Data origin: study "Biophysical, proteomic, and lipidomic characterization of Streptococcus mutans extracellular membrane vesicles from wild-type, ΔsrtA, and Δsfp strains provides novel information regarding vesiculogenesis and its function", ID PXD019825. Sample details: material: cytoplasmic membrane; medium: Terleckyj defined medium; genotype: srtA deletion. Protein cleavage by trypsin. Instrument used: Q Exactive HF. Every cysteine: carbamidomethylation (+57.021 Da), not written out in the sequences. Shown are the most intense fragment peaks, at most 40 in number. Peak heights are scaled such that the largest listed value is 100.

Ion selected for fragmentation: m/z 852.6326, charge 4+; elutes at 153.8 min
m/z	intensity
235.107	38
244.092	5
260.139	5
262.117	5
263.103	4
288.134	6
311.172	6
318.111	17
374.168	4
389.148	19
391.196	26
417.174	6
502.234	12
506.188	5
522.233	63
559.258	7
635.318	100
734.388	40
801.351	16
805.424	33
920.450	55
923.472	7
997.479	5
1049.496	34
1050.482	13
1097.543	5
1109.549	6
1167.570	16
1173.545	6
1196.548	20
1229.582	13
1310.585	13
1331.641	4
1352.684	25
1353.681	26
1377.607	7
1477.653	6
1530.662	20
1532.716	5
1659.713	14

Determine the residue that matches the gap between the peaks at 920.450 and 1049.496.
That is a gap of 129.046, so it matches glutamate (E) (residue mass 129.043).

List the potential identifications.
GEMALGQNPVVAYMTWEGYNFEDAVIMSER
Confidence in the match: 90%
Alternatives: none

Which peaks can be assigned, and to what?
635.318 = y5+, 522.233 = y4+, 920.450 = y8+, 734.388 = y6+, 235.107 = internal-AY, 1049.496 = y9+, 805.424 = y7+, 391.196 = y3+, 1196.548 = y10+, 1530.662 = y13+, 389.148 = b4+, 318.111 = b3+, 801.351 = b8+, 1167.570 = b12+, 1659.713 = y14+, 1310.585 = y11+, 502.234 = b5+, 559.258 = b6+, 311.172 = internal-NPV, 288.134 = internal-TW, 417.174 = internal-TWE, 260.139 = internal-TW-CO, 262.117 = internal-NF, 506.188 = internal-NFED, 997.479 = b10+, 374.168 = y3-NH3+

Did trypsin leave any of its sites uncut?
None present.

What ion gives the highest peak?
Peak m/z 635.318 -> y5+: the last 5 residues (IMSER), charge 1+.

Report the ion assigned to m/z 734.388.
The peak at m/z 734.388 is y6+: the last 6 residues (VIMSER), charge 1+.